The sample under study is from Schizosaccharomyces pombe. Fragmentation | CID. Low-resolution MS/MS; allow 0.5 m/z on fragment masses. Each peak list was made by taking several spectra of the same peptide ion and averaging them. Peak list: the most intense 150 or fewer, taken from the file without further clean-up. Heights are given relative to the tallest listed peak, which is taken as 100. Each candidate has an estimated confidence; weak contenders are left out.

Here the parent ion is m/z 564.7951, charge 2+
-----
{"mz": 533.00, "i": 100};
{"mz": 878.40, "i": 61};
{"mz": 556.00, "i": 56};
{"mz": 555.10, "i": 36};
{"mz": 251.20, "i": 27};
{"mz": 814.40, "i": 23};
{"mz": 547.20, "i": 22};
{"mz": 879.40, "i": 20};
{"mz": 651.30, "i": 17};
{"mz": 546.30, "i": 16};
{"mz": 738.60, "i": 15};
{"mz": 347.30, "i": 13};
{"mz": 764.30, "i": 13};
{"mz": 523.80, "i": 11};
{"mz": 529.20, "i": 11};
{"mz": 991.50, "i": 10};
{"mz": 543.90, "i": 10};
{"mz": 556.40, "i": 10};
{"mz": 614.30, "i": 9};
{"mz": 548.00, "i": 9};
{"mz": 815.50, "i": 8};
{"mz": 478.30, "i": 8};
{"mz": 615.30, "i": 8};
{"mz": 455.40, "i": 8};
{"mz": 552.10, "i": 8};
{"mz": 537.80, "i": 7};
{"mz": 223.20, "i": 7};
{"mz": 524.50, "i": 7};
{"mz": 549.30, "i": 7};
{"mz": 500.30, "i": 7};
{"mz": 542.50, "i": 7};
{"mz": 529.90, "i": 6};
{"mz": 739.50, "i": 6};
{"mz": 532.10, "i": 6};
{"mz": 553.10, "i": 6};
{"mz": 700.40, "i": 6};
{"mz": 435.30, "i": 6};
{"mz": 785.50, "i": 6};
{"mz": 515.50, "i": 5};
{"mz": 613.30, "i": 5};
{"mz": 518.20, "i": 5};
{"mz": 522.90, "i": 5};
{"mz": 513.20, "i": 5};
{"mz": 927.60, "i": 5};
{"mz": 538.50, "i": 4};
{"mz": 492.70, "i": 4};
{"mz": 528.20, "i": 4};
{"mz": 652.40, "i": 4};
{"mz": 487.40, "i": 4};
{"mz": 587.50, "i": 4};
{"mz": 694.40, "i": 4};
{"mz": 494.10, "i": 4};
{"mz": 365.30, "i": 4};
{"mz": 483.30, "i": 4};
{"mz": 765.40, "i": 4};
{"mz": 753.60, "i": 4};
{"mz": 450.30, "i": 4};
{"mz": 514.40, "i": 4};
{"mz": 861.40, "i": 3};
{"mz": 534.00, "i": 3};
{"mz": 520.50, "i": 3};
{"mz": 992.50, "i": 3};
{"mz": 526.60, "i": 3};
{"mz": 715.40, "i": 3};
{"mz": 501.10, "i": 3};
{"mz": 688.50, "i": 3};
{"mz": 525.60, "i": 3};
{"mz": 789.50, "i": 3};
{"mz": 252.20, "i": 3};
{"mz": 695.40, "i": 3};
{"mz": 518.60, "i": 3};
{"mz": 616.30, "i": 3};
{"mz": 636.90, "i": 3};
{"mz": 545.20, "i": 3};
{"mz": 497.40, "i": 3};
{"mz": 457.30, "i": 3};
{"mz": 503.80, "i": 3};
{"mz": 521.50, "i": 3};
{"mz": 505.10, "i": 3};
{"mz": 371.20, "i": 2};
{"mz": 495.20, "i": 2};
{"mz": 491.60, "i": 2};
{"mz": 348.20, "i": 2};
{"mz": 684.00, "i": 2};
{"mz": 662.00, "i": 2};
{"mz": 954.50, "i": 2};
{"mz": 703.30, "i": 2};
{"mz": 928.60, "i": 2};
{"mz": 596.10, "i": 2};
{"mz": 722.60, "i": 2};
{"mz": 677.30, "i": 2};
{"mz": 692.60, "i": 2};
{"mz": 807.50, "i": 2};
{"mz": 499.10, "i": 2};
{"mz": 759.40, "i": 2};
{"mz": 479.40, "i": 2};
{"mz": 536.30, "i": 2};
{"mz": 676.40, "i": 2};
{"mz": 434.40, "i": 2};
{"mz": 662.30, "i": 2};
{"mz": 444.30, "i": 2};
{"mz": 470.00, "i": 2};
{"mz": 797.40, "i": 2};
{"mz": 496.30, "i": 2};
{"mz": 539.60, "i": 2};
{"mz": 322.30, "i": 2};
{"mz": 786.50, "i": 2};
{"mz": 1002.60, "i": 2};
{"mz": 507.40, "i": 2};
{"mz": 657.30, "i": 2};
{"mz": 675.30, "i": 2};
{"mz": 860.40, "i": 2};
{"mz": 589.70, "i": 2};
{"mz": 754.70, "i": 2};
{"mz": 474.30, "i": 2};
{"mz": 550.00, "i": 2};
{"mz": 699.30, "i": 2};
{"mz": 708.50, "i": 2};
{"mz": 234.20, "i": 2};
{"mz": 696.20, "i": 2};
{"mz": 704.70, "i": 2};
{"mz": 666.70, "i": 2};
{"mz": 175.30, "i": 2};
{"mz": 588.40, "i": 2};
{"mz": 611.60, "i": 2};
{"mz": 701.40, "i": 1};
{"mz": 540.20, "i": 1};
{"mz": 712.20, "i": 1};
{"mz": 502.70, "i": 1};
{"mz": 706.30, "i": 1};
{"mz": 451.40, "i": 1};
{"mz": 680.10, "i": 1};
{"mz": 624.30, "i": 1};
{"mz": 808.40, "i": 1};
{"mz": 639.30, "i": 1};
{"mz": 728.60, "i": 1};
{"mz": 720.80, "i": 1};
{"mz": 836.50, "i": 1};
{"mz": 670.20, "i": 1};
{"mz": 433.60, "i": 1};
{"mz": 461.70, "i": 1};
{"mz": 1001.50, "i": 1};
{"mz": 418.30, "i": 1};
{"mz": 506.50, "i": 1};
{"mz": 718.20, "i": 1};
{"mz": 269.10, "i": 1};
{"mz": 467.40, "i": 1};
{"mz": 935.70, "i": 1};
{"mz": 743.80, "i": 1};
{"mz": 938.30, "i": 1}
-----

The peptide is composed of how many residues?
Peptide length = 9 residues.

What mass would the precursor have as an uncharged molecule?
Multiplying (m/z − 1.00728) by 2 gives a neutral mass of 1127.576 Da.

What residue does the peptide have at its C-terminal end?
The residue is arginine (R).

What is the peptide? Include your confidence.
HLNISELM(+15.99)R (confidence 0.99)

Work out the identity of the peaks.
223.20 = a2, 251.20 = b2, 347.30 = b3-H2O, 435.30 = y3, 478.30 = b4, 479.40 = b4 iso1, 546.30 = y4-H2O, 547.20 = y4-NH3 or b5-H2O, 556.00 = precursor-H2O++, 651.30 = y5, 652.40 = y5 iso1, 676.40 = b6-H2O, 677.30 = b6-NH3, 694.40 = b6, 764.30 = y6, 765.40 = y6 iso1, 789.50 = b7-H2O, 807.50 = b7, 808.40 = b7 iso1, 861.40 = y7-NH3, 878.40 = y7, 879.40 = y7 iso1, 954.50 = b8, 991.50 = y8, 992.50 = y8 iso1

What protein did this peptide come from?
Mitochondrial inner membrane m-AAA protease component yta12 (yta12, Q9HGM3), residues 741 to 749.